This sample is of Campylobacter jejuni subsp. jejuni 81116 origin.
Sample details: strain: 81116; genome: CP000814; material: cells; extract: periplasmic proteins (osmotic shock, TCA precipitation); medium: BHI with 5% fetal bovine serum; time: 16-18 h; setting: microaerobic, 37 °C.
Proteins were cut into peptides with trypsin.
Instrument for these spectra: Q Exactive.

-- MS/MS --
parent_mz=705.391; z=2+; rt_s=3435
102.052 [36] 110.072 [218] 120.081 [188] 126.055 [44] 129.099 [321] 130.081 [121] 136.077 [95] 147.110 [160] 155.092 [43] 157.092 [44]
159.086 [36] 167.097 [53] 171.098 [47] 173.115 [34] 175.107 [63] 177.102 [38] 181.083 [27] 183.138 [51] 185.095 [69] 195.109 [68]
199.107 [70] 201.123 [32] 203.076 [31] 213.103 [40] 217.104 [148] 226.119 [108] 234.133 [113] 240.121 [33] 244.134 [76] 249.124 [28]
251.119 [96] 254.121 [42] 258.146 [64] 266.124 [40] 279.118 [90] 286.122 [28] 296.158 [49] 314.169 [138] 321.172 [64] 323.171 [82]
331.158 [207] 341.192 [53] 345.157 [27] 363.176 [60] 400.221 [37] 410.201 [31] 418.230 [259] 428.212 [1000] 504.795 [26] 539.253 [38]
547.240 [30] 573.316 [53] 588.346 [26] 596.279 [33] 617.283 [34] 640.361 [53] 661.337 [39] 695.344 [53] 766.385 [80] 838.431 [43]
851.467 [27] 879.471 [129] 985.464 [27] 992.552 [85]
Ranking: {"AGVSSHGVALIPSSK": "confident, 99%"}
Mods: none | Theoretical neutral mass: 1408.7674 Da | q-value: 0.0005 | Observed mass: 1408.767 Da
Peak identities: y4 (418.230); y10(2+) (504.795); b6 (539.253); b7 (596.279); b8 (695.344); b9 (766.385); b10 (879.471); b11 (992.552); y4-H2O (400.221); a10 (851.467); immonium H (110.072)